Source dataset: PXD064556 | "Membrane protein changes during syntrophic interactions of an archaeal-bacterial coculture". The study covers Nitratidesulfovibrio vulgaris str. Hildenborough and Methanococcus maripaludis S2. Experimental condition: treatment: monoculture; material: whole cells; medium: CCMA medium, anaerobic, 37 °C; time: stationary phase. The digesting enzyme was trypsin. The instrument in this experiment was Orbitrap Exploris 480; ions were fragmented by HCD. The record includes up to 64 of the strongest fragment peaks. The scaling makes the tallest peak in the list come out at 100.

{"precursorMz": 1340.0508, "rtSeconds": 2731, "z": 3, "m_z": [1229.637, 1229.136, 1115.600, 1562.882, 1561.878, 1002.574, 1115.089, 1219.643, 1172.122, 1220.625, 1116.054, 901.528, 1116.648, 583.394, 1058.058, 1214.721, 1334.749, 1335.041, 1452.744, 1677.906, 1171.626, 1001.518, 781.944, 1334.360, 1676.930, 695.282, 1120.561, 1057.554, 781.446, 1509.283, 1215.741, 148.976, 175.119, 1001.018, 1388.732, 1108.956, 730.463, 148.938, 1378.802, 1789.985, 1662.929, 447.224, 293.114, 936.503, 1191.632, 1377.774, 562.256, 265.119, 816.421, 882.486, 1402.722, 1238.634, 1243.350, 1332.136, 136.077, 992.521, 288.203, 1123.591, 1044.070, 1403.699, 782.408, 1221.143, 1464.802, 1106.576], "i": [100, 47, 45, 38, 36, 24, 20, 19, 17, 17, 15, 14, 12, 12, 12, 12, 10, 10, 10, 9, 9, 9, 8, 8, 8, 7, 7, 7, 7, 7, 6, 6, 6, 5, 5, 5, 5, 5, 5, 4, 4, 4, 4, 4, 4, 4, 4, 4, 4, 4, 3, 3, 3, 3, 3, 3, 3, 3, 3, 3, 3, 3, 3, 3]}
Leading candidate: YESSIDGLVRVPAKDQLELDIDPSYVITGNFPVVIR (99%)
Modifications: none
Backbone bonds with an ion: 19 of 35
Protein match: 5-formaminoimidazole-4-carboxamide-1-(beta)-D-ribofuranosyl 5'-monophosphate synthetase (purP, Q6LXH8)
Protein positions: 229-264
Order taken from the database: Y1-E2, S3-D6, G7-R10, P12-L17, V26-I27, G29-N30, P32-V34
Interpreted peaks: [(136.077, "imm(Y)"), (175.119, "y1"), (265.119, "a2"), (288.203, "y2"), (293.114, "b2"), (447.224, "int(PSYV)"), (562.256, "b5-H2O"), (583.394, "y5"), (695.282, "b6"), (730.463, "y6"), (781.446, "y14²⁺"), (781.944, "y14²⁺+i"), (901.528, "y8"), (936.503, "b17²⁺"), (992.521, "b18-NH3²⁺"), (1001.018, "b18²⁺"), (1001.518, "b18²⁺+i"), (1002.574, "y9"), (1057.554, "b19²⁺"), (1058.058, "b19²⁺+i"), (1106.576, "b20-NH3²⁺"), (1115.089, "b20²⁺"), (1115.600, "b20²⁺+i"), (1120.561, "b10"), (1171.626, "b21²⁺"), (1172.122, "b21²⁺+i"), (1191.632, "a11"), (1214.721, "y11"), (1219.643, "b11"), (1220.625, "b22-NH3²⁺"), (1229.136, "b22²⁺"), (1229.637, "b22²⁺+i"), (1334.360, "prec-NH3³⁺"), (1377.774, "y12"), (1402.722, "b25²⁺"), (1464.802, "y13"), (1561.878, "y14"), (1562.882, "y14+i"), (1676.930, "y15"), (1789.985, "y16")]